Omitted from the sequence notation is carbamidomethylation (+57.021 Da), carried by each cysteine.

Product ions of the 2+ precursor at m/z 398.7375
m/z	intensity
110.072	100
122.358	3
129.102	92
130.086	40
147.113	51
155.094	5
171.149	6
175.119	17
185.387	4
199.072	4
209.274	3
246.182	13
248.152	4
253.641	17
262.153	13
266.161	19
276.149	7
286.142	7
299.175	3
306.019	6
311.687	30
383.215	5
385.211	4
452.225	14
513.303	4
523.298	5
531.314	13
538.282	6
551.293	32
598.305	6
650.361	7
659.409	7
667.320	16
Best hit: HKADVVK, probability 99%
Mods: none; Monoisotopic mass: 795.4603 Da; Mass error: +0.2 ppm; Share of listed intensity explained: 74%; Cleavages seen: 5 of 6; Order taken from the database: A3-D4
What each peak is: 147.113 = y1 | 246.182 = y2 | 531.314 = y5 | 659.409 = y6 | 266.161 = b2 | 452.225 = b4 | 551.293 = b5 | 276.149 = b5(2+) | 650.361 = b6 | 129.102 = y1-H2O | 130.086 = y1-NH3 | 513.303 = y5-H2O | 248.152 = b2-H2O | 523.298 = a5 | 286.142 = ADV internal | 385.211 = ADVV internal | 110.072 = imm. H

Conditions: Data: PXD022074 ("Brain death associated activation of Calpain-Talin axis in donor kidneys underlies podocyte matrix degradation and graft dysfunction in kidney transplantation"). Source organism: Homo sapiens. Sample conditions: run type: fraction series; material: kidney cortex biopsy, pooled; fraction: gel slice 06. The protease used was trypsin. Instrument | Q Exactive HF.